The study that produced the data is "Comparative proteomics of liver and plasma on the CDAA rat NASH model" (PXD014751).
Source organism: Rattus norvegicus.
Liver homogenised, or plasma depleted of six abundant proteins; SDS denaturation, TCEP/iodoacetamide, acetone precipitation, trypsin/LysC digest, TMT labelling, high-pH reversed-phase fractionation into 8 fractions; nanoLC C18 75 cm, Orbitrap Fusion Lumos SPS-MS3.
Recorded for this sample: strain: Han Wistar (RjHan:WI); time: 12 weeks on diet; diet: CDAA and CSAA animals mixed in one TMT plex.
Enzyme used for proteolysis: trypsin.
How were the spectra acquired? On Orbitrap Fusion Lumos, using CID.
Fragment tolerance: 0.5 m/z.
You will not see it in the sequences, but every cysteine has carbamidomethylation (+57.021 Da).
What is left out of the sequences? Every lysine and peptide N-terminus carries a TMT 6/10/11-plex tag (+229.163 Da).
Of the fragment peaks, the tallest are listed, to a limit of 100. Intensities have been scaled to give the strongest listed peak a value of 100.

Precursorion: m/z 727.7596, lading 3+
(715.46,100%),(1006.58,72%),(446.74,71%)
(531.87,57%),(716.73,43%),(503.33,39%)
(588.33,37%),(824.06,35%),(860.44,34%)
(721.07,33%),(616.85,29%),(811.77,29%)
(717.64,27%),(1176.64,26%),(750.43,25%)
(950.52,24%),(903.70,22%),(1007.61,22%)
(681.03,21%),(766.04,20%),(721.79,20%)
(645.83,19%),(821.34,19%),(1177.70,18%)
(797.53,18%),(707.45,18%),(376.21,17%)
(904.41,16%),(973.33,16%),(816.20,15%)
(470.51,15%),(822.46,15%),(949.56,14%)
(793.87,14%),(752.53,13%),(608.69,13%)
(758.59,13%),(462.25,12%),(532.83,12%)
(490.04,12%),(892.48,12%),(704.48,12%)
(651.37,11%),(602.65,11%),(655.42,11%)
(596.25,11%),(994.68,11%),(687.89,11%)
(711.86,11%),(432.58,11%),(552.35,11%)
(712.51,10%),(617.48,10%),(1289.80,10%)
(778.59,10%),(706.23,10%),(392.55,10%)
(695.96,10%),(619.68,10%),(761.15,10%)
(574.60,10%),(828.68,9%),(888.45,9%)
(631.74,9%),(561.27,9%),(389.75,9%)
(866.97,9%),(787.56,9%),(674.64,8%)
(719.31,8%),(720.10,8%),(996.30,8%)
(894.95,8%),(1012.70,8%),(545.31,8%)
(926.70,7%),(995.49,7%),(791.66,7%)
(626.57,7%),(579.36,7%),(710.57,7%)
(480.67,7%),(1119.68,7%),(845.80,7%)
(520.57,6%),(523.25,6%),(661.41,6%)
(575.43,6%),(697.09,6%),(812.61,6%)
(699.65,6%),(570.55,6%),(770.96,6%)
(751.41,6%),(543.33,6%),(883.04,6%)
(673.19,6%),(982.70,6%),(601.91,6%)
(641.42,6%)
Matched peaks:
552.35	y4
651.37	y5 +V
750.43	y6 +V
821.34	y7 +A
949.56	y9 +GA
1006.58	y10 +G
1119.68	y11 +L
1176.64	y12 +G
770.96	y15^2 +HNL
641.42	b4
778.59	b5 +H
389.75	b5^2
503.33	b7^2 +NL
531.87	b8^2 +G
588.33	b9^2 +L
616.85	b10^2 +G
681.03	b12^2 +GA
716.73	b13^2 +A
766.04	b14^2 +V
579.36	b9-H2O^2
446.74	b6^2 or y8^2
645.83	y13^2 or b11^2
892.48	y8 or b6
1289.80	y13 or b11
751.41	y6 iso1
1007.61	y10 iso1
1177.70	y12 iso1
Best hit: VALQHNLGLGGAAVVTLYR - confident, 99%
Molecular formula: C96[13C]4H166N27[15N]O26
Explained intensity: 40%
Bond coverage: 10 of 18
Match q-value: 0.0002
Precursor neutral mass: 2180.257 Da
Order not fixed by the main ion series: V1-Q4, N6-L7, G11-A12, T16-R19